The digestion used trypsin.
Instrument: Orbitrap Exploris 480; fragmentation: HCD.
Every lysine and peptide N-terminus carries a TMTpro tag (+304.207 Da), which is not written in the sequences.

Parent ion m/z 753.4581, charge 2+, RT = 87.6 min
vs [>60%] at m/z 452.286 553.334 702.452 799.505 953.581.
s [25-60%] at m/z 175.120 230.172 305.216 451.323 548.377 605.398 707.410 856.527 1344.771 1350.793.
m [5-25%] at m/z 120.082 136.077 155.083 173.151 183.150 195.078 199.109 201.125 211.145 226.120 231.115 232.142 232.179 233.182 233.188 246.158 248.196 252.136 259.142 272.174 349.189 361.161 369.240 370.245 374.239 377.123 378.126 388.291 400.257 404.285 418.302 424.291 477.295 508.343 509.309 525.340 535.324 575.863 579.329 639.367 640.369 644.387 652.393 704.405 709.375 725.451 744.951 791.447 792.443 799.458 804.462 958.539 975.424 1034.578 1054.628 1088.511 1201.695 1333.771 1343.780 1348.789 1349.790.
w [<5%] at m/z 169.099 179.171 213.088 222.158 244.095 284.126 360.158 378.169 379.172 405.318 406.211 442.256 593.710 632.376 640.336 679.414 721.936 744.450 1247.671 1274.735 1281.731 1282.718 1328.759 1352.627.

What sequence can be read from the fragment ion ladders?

At charge 2+, a precursor m/z of 753.4581 gives a neutral mass of 1504.902 Da.

Beginning at water plus a proton (19.018), read the y ions from the C-terminus:
y1 451.323: +432.305 = K(+304.21)
y2 548.377: +97.054 = P
y3 605.398: +57.021 = G
y4 702.452: +97.054 = P
y5 799.505: +97.053 = P
y6 856.527: +57.022 = G
y7 953.581: +97.054 = P
y8 1054.628: +101.047 = T
MH+ - last y ion: 451.28 = F with the terminal +304.21

b series, N-terminal residue first, counted from a proton (1.007):
b1 452.286: +451.279 = F with the terminal +304.21
b2 553.334: +101.048 = T
b4 707.410: +154.076 = a gap that could be G + P
b5 804.462: +97.052 = P
b7 958.539: +154.077 = a gap that could be G + P
Last b ion to MH+ minus water: 529.36 = a gap that could be K(+304.21) + P

The matching sequence is FTPGPPGPK, which has a calculated mass of 1504.890 Da.

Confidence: 0.99
Ions assigned: 451.32 = y1+; 548.38 = y2+; 605.40 = y3+; 702.45 = y4+; 799.51 = y5+; 400.26 = y5++; 856.53 = y6+; 953.58 = y7+; 477.30 = y7++; 1054.63 = y8+; 452.29 = b1+; 553.33 = b2+; 707.41 = b4+; 804.46 = b5+; 958.54 = b7+; 535.32 = b2-H2O+; 632.38 = b3-H2O+; 424.29 = a1+; 525.34 = a2+; 679.41 = a4+; 744.45 = prec-H2O++; 744.95 = prec-NH3++; 155.08 = internal PG; 199.11 = internal TP; 252.14 = internal PGP; 349.19 = internal PGPP; 406.21 = internal PGPPG; 120.08 = immonium F; 305.22 = intact tag